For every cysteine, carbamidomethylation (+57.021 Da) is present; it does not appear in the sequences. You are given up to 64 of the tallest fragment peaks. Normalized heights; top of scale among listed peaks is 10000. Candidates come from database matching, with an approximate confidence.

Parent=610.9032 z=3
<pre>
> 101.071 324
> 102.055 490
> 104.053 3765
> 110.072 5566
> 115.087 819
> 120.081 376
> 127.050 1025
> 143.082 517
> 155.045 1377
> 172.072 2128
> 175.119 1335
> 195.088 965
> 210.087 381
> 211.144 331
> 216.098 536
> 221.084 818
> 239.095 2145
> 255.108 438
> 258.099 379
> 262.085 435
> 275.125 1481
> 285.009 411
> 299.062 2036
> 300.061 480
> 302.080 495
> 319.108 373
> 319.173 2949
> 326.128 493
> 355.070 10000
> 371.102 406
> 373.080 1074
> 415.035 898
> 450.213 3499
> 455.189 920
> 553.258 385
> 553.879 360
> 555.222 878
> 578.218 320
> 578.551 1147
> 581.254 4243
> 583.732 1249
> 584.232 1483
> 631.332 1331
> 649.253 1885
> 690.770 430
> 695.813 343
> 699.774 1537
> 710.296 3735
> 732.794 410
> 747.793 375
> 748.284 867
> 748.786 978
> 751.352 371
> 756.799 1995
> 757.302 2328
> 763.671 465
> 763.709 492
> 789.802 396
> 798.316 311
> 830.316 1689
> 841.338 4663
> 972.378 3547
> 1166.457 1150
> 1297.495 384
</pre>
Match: GNM(ox)NTMGHMMEMMGSR [99%]
PTMs: oxidation on M3 | Elemental formula: C68H115N23O24S6 | Monoisotopic mass: 1829.6810 Da | Precursor error: +3.7 ppm | From protein: Cyclic AMP-responsive element-binding protein 5 (CREB5, Q02930) | Position in protein: 250-265
Identified fragments: 102.06 [imm E] | 104.05 [imm M] | 110.07 [imm H] | 155.05 [b2-NH3] | 172.07 [b2] | 175.12 [y1] | 195.09 [int. GH] | 216.10 [int. NT] | 255.11 [b3-CH4SO] | 262.09 [int. NM(ox)] | 302.08 [b3-NH3] | 319.11 [b3] | 319.17 [y3] | 326.13 [int. MGH] | 450.21 [y4] | 553.88 [y14+++] | 555.22 [y9++] | 581.25 [y5] | 583.73 [y10++] | 584.23 [y10++ M+1] | 649.25 [y11++] | 690.77 [y12-H2O++] | 699.77 [y12++] | 710.30 [y6] | 747.79 [y13-H2O++] | 748.28 [y13-NH3++] | 748.79 [y13-NH3++ M+1] | 756.80 [y13++] | 757.30 [y13++ M+1] | 798.32 [y14-CH4SO++] | 830.32 [y14++] | 841.34 [y7] | 972.38 [y8] | 1166.46 [y10] | 1297.50 [y11]

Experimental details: The sample analysed here came from Homo sapiens. The sample: strain: U2OS; material: cells; extract: SUMO-modified peptides enriched; method: Q Exactive HF, fractionated; fraction: fraction 5. Precursors were fragmented using HCD.